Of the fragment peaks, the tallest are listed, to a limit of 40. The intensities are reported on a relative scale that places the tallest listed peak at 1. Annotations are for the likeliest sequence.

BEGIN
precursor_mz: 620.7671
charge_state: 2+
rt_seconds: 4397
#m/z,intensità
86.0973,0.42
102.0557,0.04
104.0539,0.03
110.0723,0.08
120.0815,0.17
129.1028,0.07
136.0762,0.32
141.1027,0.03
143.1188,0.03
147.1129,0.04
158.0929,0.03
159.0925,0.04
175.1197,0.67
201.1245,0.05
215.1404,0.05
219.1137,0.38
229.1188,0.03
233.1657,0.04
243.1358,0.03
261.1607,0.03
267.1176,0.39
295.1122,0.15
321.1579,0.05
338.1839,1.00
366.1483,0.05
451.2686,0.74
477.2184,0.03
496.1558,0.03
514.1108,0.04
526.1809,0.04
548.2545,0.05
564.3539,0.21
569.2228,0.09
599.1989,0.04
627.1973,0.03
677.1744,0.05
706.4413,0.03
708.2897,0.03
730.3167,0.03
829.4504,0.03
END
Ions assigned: 175.1197 y1 +R, 338.1839 y2 +Y, 451.2686 y3 +L, 564.3539 y4 +L, 295.1122 b2 +YM, 366.1483 b3 +A, 526.1809 b4 +C[Carbamidomethyl], 677.1744 b5 +C[Trioxidation], 158.0929 y1-NH3, 321.1579 y2-NH3, 267.1176 a2, 496.1558 int(AC[Carbamidomethyl]C[Trioxidation]L), 514.1108 int(MAC[Carbamidomethyl]C[Trioxidation]), 86.0973 Imm-L/I, 104.0539 Imm-M, 136.0762 Imm-Y
First choice: YMAC[Carbamidomethyl]C[Trioxidation]LLYR
Certainty: 90%
Mods: carbamidomethylation on C4 and trioxidation on C5
Formula: C52H81N13O16S3
Theoretical neutral mass: 1239.5086 Da
Precursor mass error: +8.9 ppm
Matched intensity: 74%
Bonds covered: 7 of 8
Precursor neutral mass: 1239.520 Da
Order not fixed by the main ion series: Y1-M2

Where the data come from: Taxon: Homo sapiens. The study asks how tyrosine phosphorylation of RIPK1 regulates TNF-induced cell death and inflammation. For the proteomics part, Flag-tagged human RIPK1 was overexpressed in HEK293T cells and immunoprecipitated to identify associated proteins, including candidate kinases, by LC-MS/MS of excised gel bands. Sample details: strain: HEK293T; material: cells; genotype: overexpression of Flag-tagged human RIPK1; treatment: anti-Flag pull-down of Flag-RIPK1; extract: anti-Flag immunoprecipitate, in-gel tryptic digest. Proteins were digested with trypsin. Acquisition details: instrument Orbitrap Fusion, fragmentation HCD.